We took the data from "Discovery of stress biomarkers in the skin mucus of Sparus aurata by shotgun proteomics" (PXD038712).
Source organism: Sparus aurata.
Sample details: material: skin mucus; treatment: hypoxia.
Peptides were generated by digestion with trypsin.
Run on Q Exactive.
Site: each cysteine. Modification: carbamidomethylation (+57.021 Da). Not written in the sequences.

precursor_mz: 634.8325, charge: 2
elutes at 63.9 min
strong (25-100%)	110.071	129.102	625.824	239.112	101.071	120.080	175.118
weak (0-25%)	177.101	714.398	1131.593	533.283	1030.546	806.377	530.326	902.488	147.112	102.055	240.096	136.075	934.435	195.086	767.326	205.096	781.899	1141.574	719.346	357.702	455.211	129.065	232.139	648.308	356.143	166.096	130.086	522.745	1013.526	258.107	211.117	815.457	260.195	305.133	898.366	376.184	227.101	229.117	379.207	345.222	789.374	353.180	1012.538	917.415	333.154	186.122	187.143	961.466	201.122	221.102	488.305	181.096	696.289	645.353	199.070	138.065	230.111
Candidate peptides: {"HTQSGLDLLER": "99%"}
Precursor mass error: -1.3 ppm
Matched intensity: 43%
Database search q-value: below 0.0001
Protein's organism: Sparus aurata
Observed mass: 1267.650 Da
Matched peaks: 101.071 -> Q immonium, 102.055 -> E immonium, 110.071 -> H immonium, 175.118 -> y1, 211.117 -> a2, 221.102 -> b2-H2O, 239.112 -> b2, 530.326 -> y4, 625.824 -> precursor-H2O++, 645.353 -> y5, 815.457 -> y7, 902.488 -> y8, 1012.538 -> y9-H2O, 1013.526 -> y9-NH3, 1030.546 -> y9, 1131.593 -> y10